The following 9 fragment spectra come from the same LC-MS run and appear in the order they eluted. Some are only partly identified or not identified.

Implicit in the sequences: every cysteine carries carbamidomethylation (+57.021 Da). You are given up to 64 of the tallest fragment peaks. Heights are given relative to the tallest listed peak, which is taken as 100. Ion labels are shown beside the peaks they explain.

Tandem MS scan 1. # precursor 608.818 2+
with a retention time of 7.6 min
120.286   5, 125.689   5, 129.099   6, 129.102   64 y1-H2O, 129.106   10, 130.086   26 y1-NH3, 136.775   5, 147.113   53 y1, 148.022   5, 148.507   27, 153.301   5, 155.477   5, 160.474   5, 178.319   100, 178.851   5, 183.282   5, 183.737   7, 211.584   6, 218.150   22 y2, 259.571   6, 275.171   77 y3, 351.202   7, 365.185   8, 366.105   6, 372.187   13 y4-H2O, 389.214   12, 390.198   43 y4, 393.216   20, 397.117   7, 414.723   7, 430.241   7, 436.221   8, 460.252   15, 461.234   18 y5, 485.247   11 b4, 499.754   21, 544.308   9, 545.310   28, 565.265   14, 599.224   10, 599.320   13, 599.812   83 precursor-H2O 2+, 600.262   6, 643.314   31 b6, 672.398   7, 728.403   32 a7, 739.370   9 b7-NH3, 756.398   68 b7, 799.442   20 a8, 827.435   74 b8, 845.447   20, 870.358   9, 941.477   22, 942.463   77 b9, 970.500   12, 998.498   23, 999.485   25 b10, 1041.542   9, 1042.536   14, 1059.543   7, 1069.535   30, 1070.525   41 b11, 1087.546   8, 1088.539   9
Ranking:
* RAQESAIAN[Deamidated]GAK | very likely
PTMs: deamidation on N9
Intensity explained: 58%

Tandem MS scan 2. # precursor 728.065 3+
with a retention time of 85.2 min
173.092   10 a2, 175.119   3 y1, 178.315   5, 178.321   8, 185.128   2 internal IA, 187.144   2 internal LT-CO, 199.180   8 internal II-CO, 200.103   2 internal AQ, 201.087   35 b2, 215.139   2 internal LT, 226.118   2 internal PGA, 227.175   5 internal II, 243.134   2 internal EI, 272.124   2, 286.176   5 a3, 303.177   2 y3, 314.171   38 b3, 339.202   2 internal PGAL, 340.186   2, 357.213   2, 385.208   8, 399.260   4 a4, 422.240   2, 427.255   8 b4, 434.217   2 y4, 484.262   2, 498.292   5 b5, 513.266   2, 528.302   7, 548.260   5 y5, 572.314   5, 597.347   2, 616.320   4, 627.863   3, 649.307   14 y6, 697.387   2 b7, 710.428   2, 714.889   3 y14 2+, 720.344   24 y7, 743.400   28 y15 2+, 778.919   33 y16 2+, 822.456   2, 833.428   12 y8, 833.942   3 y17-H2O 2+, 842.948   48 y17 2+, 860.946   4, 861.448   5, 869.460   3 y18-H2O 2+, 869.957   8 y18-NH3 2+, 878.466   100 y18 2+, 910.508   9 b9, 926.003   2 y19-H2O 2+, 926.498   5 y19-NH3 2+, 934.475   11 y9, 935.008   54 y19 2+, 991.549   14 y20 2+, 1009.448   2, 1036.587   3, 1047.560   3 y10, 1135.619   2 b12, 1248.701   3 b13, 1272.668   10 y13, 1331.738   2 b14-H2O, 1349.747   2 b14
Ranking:
* AEIIAQAGRPGALTIATNMAGR | near certain
PTMs: none
Intensity explained: 88%

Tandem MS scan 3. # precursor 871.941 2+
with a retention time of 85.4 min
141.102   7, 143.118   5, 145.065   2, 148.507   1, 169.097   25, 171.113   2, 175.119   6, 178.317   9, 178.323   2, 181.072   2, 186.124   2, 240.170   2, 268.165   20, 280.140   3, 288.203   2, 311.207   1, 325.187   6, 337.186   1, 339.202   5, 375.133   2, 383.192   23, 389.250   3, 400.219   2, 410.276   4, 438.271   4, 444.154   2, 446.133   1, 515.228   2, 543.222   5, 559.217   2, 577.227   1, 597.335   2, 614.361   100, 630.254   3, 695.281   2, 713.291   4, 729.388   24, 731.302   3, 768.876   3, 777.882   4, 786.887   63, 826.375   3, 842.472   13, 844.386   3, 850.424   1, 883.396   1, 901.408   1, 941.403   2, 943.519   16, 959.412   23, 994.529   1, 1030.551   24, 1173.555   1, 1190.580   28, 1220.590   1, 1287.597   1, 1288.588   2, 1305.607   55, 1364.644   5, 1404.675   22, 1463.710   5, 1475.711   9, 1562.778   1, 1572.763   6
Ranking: none found

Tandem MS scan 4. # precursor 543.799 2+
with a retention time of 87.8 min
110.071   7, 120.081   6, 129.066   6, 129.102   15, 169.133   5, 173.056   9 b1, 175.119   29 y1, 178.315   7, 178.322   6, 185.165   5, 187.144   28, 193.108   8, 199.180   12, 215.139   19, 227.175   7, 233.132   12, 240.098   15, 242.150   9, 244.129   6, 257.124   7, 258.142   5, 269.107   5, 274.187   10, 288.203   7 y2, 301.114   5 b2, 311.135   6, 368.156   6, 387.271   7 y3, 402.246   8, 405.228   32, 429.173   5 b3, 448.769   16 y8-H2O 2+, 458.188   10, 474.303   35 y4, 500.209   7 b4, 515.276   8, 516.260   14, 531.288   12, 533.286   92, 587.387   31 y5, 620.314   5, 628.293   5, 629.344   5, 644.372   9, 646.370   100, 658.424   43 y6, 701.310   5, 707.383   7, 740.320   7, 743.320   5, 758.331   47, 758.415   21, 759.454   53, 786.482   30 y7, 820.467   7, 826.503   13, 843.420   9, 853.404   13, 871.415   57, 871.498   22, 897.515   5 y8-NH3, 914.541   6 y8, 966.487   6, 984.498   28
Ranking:
* [Carbamyl]-EQQALSVLR | very likely
PTMs: carbamylation on the N-terminus
Intensity explained: 23%

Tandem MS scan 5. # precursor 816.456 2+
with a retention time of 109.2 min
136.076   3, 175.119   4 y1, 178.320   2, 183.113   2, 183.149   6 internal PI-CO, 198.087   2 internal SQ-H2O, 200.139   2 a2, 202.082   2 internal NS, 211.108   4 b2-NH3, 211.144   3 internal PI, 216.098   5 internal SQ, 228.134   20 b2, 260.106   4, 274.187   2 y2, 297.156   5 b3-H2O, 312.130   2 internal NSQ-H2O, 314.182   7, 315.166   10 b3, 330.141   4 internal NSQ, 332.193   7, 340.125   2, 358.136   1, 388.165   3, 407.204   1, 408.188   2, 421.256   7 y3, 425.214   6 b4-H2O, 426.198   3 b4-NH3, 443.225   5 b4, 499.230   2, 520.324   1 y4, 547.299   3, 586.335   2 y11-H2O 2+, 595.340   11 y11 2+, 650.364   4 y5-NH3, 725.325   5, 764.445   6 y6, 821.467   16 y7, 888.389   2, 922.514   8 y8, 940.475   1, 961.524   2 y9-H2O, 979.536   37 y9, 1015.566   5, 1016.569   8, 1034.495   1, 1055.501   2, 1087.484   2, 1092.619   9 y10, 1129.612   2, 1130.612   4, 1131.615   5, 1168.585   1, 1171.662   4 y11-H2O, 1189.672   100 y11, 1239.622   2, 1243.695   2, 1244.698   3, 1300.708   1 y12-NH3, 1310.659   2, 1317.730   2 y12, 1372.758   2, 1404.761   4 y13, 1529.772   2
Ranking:
* LNSQPIGTGPFVFVR | very likely
PTMs: none
Intensity explained: 76%

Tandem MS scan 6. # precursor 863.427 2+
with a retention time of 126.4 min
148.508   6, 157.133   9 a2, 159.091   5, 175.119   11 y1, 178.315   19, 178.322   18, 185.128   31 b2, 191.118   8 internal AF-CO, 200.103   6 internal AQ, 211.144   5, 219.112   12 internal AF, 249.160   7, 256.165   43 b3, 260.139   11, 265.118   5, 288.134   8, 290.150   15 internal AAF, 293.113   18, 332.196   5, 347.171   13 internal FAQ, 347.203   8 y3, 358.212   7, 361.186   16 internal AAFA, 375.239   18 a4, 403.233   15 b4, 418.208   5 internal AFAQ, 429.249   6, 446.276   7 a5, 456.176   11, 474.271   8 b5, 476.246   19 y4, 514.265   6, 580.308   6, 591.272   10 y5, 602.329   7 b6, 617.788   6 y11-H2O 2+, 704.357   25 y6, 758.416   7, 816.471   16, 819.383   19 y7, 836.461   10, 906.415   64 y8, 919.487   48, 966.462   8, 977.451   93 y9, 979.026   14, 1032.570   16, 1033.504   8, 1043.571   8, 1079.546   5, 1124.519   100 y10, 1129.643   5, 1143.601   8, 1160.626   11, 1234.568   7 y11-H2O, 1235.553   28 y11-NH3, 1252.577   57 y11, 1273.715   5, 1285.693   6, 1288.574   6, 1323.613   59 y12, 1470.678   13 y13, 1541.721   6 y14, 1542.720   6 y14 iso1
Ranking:
* LAAFAQFASDLDEATR | near certain
PTMs: none
Intensity explained: 70%

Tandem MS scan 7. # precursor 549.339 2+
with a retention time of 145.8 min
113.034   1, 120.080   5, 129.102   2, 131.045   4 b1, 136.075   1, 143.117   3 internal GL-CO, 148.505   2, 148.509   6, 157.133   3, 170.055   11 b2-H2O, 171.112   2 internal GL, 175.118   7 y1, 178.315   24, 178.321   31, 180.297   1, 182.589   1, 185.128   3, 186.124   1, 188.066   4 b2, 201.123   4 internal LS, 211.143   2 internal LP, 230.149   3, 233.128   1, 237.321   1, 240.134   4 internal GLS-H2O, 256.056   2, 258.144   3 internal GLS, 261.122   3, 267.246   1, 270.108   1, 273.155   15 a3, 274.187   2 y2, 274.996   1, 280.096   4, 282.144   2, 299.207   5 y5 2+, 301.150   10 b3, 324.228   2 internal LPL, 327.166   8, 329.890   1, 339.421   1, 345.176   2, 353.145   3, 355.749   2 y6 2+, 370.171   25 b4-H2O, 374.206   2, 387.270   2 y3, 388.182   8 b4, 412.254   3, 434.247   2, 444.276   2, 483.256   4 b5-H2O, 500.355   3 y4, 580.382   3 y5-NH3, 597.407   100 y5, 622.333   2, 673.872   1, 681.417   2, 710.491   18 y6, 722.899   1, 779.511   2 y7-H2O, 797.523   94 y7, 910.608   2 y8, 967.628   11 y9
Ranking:
* [Carbamyl]-SGLSLPLLVR | very likely
PTMs: carbamylation on the N-terminus
Intensity explained: 73%

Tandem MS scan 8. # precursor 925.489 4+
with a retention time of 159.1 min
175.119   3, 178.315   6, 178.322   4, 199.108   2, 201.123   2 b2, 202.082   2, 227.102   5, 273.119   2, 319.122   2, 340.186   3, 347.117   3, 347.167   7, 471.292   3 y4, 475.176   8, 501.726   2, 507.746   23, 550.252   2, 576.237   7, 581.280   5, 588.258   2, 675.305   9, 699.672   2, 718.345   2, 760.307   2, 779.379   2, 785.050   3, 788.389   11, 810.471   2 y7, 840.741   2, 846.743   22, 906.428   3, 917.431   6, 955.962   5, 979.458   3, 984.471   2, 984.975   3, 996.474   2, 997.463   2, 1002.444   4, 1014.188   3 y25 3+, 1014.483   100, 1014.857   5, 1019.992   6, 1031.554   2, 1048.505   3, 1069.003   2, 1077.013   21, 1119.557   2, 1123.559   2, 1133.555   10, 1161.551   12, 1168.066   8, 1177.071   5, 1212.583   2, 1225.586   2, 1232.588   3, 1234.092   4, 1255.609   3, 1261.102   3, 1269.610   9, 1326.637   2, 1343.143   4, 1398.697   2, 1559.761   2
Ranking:
* LSIGVSTPFQQEHPQIAQFFEKVEFPIEPLNK as its M+1 isotope | toss-up

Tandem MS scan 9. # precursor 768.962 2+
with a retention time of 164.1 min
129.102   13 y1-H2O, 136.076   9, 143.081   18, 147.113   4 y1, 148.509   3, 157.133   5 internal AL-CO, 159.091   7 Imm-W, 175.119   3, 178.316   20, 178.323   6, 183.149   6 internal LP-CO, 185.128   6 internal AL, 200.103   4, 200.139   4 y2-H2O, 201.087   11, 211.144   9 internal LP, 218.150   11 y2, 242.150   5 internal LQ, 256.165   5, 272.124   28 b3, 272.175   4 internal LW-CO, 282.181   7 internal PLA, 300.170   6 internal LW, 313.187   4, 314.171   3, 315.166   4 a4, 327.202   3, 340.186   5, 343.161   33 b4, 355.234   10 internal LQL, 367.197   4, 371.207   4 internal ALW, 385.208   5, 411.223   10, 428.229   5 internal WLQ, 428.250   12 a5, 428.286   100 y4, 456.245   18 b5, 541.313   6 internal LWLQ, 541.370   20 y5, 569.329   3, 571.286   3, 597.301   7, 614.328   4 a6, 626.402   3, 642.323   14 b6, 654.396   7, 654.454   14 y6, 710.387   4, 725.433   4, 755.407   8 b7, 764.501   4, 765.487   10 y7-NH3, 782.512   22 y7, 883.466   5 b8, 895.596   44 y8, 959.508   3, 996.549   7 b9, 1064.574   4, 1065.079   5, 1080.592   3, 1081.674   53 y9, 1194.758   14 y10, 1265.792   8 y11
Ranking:
* GAE[Methyl]ALWLQLLPLAK | likely

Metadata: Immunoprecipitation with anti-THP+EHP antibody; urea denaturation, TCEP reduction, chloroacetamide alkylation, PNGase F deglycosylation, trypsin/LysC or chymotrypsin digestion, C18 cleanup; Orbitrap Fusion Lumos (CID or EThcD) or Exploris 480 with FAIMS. The sample: organism: Homo sapiens; method: Orbitrap Fusion Lumos, trypsin digest, EThcD. Protein digestion was performed with trypsin. Fragmentation used: HCD.